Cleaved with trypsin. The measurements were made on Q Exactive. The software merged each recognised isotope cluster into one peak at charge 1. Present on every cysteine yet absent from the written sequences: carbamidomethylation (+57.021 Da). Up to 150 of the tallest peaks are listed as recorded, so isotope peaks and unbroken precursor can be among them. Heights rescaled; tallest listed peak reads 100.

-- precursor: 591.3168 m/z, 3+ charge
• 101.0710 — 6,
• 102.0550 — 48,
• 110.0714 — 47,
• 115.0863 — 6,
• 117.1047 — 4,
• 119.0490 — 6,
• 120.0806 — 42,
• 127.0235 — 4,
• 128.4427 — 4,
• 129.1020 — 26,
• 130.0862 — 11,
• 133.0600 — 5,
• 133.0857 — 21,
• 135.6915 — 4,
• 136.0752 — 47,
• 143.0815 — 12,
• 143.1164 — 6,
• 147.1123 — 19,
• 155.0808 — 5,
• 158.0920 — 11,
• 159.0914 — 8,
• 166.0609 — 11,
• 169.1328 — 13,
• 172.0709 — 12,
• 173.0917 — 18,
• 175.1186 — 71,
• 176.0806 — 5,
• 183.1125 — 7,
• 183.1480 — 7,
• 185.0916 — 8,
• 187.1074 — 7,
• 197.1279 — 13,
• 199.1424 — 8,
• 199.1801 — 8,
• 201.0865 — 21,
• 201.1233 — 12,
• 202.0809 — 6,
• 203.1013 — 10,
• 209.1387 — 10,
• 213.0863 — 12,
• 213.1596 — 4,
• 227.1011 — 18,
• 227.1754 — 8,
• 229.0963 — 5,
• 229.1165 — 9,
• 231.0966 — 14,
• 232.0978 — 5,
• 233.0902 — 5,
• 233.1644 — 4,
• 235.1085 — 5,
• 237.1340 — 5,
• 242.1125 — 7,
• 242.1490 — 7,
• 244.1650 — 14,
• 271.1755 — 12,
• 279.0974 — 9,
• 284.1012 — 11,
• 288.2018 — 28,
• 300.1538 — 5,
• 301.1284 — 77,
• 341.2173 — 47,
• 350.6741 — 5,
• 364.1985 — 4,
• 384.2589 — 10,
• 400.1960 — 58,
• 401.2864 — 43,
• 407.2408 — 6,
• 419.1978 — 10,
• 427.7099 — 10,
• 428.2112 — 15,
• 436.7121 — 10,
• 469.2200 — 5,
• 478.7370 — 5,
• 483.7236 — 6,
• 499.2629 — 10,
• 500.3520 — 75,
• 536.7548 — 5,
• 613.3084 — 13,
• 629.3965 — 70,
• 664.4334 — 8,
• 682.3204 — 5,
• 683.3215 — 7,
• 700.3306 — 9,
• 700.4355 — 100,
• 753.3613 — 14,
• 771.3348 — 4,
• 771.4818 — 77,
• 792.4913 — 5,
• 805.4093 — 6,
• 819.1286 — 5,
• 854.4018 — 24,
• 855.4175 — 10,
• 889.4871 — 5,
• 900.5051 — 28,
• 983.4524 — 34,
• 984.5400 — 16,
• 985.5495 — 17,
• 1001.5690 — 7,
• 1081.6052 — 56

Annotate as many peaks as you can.
175.12 = y(1) +R, 288.20 = y(2) +L, 401.29 = y(3) +L, 500.35 = y(4) +V, 629.40 = y(5) +E, 700.44 = y(6) +A, 771.48 = y(7) +A, 900.51 = y(8) +E, 1001.57 = y(9) +T, 301.13 = b(2) +YH, 400.20 = b(3) +V, 499.26 = b(4) +V, 613.31 = b(5) +N, 700.33 = b(6) +S, 350.67 = b(6)^2, 436.71 = b(8)^2 +AT, 536.75 = b(10)^2 +EA, 158.09 = y(1)-NH3, 271.18 = y(2)-NH3, 384.26 = y(3)-NH3, 984.54 = y(9)-NH3, 682.32 = b(6)-H2O, 683.32 = b(6)-NH3, 753.36 = b(7)-H2O, 854.40 = b(8)-H2O, 427.71 = b(8)-H2O^2, 983.45 = b(9)-H2O, 115.09 = internal AA-CO, 143.08 = internal AA, 155.08 = internal AT-H2O, 173.09 = internal AT, 199.14 = internal VV, 199.18 = internal LL-CO, 201.09 = internal EA, 201.12 = internal EV-CO, 202.08 = internal NS, 203.10 = internal TE-CO, 209.14 = internal HV-CO, 213.09 = internal TE-H2O, 213.16 = internal VL, 227.18 = internal LL, 229.12 = internal EV, 231.10 = internal TE, 237.13 = internal HV, 300.15 = internal AEV, 102.06 = immonium E, 110.07 = immonium H, 136.08 = immonium Y, 232.10 = internal TE+i, 985.55 = y(9)-NH3+i

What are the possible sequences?
#1 YHVVNSATEAAEVLLR (confidence 0.99)